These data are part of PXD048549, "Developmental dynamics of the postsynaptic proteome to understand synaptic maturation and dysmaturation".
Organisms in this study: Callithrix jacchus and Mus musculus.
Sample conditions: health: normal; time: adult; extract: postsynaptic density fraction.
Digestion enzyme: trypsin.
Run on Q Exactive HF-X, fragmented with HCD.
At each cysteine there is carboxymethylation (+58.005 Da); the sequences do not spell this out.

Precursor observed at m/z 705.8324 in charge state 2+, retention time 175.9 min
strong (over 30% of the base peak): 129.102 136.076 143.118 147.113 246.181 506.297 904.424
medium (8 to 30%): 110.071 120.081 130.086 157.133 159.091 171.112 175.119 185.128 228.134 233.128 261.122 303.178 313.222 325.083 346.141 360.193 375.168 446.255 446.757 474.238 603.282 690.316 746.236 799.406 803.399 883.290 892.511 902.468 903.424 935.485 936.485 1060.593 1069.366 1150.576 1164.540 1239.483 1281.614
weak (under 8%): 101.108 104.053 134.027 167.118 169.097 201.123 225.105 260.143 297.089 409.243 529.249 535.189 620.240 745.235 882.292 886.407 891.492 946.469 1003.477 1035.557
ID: ALCYVISGQDQR
Confidence: 0.90
Modified residues: only the fixed ones
Calculated monoisotopic mass: 1409.6609 Da
Precursor error: -7.6 ppm
Explained intensity: 17%
Bond coverage: 8 of 11
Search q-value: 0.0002
Protein match: Microtubule-associated protein 1S (MAP1S, U3BBR7)
Position in protein: 977-988
Organism: Callithrix jacchus
Precursor neutral mass: 1409.650 Da
Identified fragments: 136.076 [immonium Y]; 803.399 [y7]; 690.316 [y6]; 303.178 [y2]; 175.119 [y1]; 346.141 [b3]; 902.468 [y8]; 603.282 [y5]; 157.133 [a2]; 185.128 [b2]; 167.118 [b2-H2O]